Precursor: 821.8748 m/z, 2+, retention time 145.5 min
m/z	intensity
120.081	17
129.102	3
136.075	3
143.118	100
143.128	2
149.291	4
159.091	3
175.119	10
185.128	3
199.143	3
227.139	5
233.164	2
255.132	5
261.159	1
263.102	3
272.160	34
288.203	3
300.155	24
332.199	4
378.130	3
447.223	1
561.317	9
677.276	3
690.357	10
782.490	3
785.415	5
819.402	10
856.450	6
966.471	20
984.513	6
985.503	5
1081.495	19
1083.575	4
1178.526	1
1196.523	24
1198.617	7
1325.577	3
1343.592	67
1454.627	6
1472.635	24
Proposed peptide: [Carbamidomethyl]-IEFDDFEEC[Carbamidomethyl]LLR (0.70)
Fragment matches: y1 = 175.119, y2 = 288.203, y4 = 561.317, y5 = 690.357, y6 = 819.402, y7 = 966.471, y8 = 1081.495, y9 = 1196.523, y10 = 1343.592, y11 = 1472.635, b2 = 300.155, b3 = 447.223, b5 = 677.276, y10-H2O = 1325.577, y11-H2O = 1454.627, a1 = 143.118, a2 = 272.160, internal FD = 263.102, internal FDD = 378.130, F immonium = 120.081

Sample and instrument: Organism: Mus musculus. Recorded for this sample: genotype: wild type. The protease used was trypsin. Acquired on Q Exactive Plus with HCD.